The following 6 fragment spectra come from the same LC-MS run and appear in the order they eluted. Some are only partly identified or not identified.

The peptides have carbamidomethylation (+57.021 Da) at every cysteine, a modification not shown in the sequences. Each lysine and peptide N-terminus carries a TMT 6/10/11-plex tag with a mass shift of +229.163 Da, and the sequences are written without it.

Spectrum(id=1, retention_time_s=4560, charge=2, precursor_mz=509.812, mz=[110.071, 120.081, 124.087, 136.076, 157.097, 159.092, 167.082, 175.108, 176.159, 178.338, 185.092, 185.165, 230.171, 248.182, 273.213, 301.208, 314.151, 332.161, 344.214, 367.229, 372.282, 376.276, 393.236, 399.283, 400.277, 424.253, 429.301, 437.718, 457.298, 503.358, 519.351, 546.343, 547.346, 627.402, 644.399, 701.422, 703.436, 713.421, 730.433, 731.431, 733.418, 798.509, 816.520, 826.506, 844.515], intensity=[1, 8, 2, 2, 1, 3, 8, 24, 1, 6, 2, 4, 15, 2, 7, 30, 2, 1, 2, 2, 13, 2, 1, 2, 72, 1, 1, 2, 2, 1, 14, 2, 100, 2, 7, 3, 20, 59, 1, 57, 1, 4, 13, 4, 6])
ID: AVFPSIVG (99%)
Labelled peaks: 175.11 y2 +VG; 301.21 b1 +A; 400.28 b2 +V; 547.35 b3 +F; 644.40 b4 +P; 731.43 b5 +S; 844.52 b6 +I; 157.10 y2-H2O; 713.42 b5-H2O; 826.51 b6-H2O; 273.21 a1; 372.28 a2; 519.35 a3; 703.44 a5; 816.52 a6; 167.08 int PS-H2O; 185.09 int PS; 314.15 int FPS-H2O; 332.16 int FPS; 120.08 Imm-F; 230.17 cleaved tag

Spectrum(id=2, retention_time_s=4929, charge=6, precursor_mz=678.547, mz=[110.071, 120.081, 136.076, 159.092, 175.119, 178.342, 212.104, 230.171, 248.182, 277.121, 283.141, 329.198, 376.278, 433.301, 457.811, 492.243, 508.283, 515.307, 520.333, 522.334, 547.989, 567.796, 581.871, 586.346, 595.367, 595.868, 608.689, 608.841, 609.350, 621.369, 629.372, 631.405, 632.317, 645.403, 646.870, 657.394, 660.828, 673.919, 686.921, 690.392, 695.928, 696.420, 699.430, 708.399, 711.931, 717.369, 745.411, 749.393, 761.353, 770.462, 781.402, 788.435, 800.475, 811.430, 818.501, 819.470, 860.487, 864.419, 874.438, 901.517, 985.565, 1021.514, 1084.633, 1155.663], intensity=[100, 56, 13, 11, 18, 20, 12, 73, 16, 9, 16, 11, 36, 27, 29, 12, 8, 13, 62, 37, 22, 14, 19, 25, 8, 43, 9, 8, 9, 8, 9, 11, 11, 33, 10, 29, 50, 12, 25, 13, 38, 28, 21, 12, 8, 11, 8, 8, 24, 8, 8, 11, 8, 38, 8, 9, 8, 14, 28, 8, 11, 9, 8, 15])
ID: IKVDEFVTHNLSFDEINKAFELMHSGK picked at isotope +1 (95%)
Labelled peaks: 376.28 y1 +K; 433.30 y2 +G; 520.33 y3 +S; 657.39 y4 +H; 329.20 y4++; 788.44 y5 +M; 901.52 y6 +L; 860.49 y11++; 457.81 b4++; 522.33 b5++ +E; 595.87 b6++ +F; 645.40 b7++ +V; 695.93 b8++ +T; 547.99 b10+++ +HN; 686.92 b8-H2O++; 277.12 int EF; 110.07 Imm-H; 120.08 Imm-F; 230.17 cleaved tag

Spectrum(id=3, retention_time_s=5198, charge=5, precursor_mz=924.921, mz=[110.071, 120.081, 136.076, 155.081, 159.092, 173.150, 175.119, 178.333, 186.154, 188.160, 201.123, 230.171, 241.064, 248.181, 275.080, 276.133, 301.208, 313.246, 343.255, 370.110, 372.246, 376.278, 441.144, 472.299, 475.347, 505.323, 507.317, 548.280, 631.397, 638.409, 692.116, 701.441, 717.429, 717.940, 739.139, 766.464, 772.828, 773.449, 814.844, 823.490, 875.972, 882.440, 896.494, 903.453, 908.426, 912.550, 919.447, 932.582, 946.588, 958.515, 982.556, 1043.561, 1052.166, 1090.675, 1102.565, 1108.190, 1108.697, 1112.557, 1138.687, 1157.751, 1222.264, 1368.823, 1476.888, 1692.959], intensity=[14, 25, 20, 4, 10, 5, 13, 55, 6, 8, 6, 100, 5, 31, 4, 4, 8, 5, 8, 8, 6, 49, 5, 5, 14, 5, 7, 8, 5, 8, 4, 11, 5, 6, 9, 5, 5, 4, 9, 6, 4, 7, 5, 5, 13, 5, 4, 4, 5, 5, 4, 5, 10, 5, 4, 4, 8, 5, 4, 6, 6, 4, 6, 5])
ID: LNKPFLFDTKPLIVQYEVNFQNGIECGGAYVK picked at isotope +2 (70%) / LNKPFLFDTKPLIVQYEVNFQN[+0.9840]GIECGGAYVK picked at isotope +1 (10%)
Deamidation and a 13C precursor both add about 1 Da.
Labelled peaks for the leading candidate: 376.28 y1 +K; 475.35 y2 +V; 638.41 y3 +Y; 766.46 y5 +GA; 823.49 y6 +G; 1112.56 y8 +EC; 343.26 b1 +L; 717.43 b8++; 946.59 b10++ +TK; 631.40 b10+++; 701.44 b12+++ +PL; 1108.19 b13++ +I; 739.14 b13+++; 814.84 b15+++ +VQ; 548.28 y8-NH3++; 275.08 int CGG; 120.08 Imm-F; 136.08 Imm-Y; 230.17 cleaved tag; 1108.70 b13++ iso1

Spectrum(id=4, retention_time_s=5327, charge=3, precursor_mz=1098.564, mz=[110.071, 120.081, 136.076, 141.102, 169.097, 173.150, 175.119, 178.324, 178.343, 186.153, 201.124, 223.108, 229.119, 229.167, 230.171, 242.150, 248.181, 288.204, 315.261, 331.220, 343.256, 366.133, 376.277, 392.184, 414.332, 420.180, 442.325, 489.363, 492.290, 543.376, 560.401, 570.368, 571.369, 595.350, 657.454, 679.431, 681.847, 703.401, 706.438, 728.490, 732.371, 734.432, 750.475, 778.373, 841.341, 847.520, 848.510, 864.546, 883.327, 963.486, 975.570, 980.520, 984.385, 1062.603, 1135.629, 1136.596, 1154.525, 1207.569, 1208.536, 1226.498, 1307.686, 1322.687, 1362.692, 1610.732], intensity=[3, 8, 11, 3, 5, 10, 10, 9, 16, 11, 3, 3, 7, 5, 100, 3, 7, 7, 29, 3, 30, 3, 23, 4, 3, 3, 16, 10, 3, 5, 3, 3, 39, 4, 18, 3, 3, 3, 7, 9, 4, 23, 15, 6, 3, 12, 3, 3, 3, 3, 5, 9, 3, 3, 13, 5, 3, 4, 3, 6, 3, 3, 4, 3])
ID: IVEYLQSYDEITAMTGDGVNDAPALK with a sodium ion in place of a proton (+21.982 Da) (unlocalised) (90%)
Labelled peaks: 376.28 y1 +K; 489.36 y2 +L; 560.40 y3 +A; 657.45 y4 +P; 728.49 y5 +A; 1135.63 y9; 1307.69 y11 +GD; 343.26 b1 +I; 442.33 b2 +V; 571.37 b3 +E; 734.43 b4 +Y; 847.52 b5 +L; 975.57 b6 +Q; 1062.60 b7 +S; 1322.69 b9-H2O; 315.26 a1; 414.33 a2; 543.38 a3; 706.44 a4; 141.10 int AP-CO; 169.10 int AP; 201.12 int VE-CO; 229.12 int VE; 242.15 int LQ; 366.13 int SYD; 392.18 int VEY; 136.08 Imm-Y; 230.17 cleaved tag

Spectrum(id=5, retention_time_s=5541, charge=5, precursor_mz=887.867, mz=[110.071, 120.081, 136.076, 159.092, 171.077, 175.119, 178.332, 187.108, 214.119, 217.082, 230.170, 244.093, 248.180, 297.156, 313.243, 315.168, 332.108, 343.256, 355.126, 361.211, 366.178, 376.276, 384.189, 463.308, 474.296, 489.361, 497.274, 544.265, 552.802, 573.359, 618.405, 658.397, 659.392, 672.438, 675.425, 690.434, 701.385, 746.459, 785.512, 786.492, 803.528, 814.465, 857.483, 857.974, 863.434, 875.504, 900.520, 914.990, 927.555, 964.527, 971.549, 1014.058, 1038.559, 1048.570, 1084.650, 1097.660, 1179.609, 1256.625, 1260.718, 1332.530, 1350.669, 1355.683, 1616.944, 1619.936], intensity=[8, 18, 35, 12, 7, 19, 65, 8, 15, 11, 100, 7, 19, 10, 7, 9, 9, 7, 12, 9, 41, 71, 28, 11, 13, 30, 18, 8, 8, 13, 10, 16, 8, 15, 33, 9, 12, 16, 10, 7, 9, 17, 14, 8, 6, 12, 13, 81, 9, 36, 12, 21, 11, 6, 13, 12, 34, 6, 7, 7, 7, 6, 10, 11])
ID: MLVVLLQGTREEDDVVSEDLVQQDVQDLYEAGELK picked at isotope +1 (80%) / MLVVLLQGTREEDDVVSEDLVQQ[+0.9840]DVQDLYEAGELK (5%) / MLVVLLQGTREEDDVVSEDLVQ[+0.9840]QDVQDLYEAGELK (5%) / MLVVLLQGTREEDDVVSEDLVQQDVQ[+0.9840]DLYEAGELK (5%)
Deamidation and a 13C precursor both add about 1 Da.
Labelled peaks for the leading candidate: 376.28 y1 +K; 489.36 y2 +L; 618.41 y3 +E; 675.43 y4 +G; 746.46 y5 +A; 875.50 y6 +E; 1038.56 y7 +Y; 361.21 b1 +M; 474.30 b2 +L; 573.36 b3 +V; 672.44 b4 +V; 785.51 b5 +L; 857.48 b13++; 914.99 b14++ +D; 964.53 b15++ +V; 1014.06 b16++ +V; 1179.61 b19++ +SED; 658.40 y4-NH3; 1048.57 b17-H2O++; 187.11 int VS; 217.08 int SE; 244.09 int QD; 332.11 int SED; 136.08 Imm-Y; 230.17 cleaved tag

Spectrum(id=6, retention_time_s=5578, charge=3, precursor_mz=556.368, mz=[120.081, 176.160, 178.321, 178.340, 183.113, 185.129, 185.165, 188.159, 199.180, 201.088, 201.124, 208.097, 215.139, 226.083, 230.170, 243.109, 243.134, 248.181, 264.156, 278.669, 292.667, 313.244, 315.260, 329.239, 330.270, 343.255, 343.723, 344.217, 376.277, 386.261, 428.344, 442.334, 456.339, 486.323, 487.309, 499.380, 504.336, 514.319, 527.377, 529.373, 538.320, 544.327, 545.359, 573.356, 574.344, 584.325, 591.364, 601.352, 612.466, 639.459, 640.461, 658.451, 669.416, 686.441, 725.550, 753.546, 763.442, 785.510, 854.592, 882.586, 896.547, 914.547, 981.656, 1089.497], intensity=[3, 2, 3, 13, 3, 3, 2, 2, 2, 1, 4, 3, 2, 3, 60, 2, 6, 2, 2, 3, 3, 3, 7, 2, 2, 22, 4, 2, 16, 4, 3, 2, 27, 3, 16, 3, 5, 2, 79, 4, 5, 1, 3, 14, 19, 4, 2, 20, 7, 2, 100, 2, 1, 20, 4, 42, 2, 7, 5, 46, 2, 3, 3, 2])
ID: LIALLEVLS[-18.0106]QK (90%)
Labelled peaks: 376.28 y1 +K; 504.34 y2 +Q; 573.36 y3 +S[-18.0106]; 686.44 y4 +L; 343.72 y4++; 785.51 y5 +V; 914.55 y6 +E; 514.32 y7++ +L; 343.26 b1 +L; 456.34 b2 +I; 527.38 b3 +A; 640.46 b4 +L; 753.55 b5 +L; 882.59 b6 +E; 981.66 b7 +V; 486.32 y2-H2O; 487.31 y2-NH3; 278.67 y3-NH3++; 669.42 y4-NH3; 896.55 y6-H2O; 315.26 a1; 428.34 a2; 499.38 a3; 612.47 a4; 725.55 a5; 854.59 a6; 183.11 int LS[-18.0106]; 185.13 int IA; 215.14 int LE-CO; 243.13 int LE; 230.17 cleaved tag

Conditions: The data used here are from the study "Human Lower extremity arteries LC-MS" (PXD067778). Derived from Homo sapiens. Lower extremity artery tissue from amputations; proteins digested and TMT6-labelled, pooled, analysed by LC-MS/MS on a TripleTOF 5600 with a 95 min gradient, two repeat injections. Sample conditions: material: lower extremity artery. The protease used was trypsin. These are HCD spectra acquired on TripleTOF 5600.